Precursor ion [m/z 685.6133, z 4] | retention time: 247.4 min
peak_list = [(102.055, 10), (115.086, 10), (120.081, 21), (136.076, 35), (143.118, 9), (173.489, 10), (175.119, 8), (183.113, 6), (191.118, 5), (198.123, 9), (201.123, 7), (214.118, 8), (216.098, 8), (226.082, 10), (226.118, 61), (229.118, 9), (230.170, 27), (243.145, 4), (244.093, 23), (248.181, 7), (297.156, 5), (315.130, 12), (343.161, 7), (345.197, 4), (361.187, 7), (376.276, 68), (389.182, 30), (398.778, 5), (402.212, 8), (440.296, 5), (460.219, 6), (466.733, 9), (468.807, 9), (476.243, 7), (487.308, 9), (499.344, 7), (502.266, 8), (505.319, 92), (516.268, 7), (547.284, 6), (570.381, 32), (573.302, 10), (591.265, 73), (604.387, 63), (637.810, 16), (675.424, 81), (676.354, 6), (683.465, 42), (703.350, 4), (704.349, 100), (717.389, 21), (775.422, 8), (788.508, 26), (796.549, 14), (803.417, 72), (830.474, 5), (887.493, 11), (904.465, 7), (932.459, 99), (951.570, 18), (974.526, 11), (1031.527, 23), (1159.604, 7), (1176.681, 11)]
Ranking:
* (+229.16)-DMDLVEVNEAFAPQYLAVEK(+229.16)	very strong, 99%
Theoretical neutral mass: 2738.4243 Da
Share of listed intensity explained: 78%
Backbone bonds with an ion: 13 of 19
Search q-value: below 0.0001
From protein: Acetyl-CoA acyltransferase 2 (ACAA2, A0A8D0NUH5)
Residues: 313-332
Order not fixed by the main ion series: M2-D3, N8-A12, P13-Q14
Assigned peaks:
376.276	y1
505.319	y2
604.387	y3
675.424	y4
788.508	y5
951.570	y6
1176.681	y8
345.197	b1
591.265	b3
704.349	b4
803.417	b5
932.459	b6
1031.527	b7
487.308	y2-H2O
676.354	a4
775.422	a5
904.465	a6
198.123	int PQ-CO
201.123	int DL-CO
214.118	int VN
216.098	int NE-CO
226.082	int NE-H2O
226.118	int PQ
229.118	int DL
244.093	int NE
297.156	int APQ
315.130	int NEA
343.161	int EVN
389.182	int PQY
460.219	int APQY
502.266	int PQYL
573.302	int PQYLA
102.055	imm(E)
120.081	imm(F)
136.076	imm(Y)
230.170	tag ion

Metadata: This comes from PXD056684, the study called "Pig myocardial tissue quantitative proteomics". Species of origin: Sus scrofa domesticus. Sample conditions: strain: Large White; material: myocardial tissue. The protease here was trypsin. MS/MS on Orbitrap Fusion, fragmentation by HCD.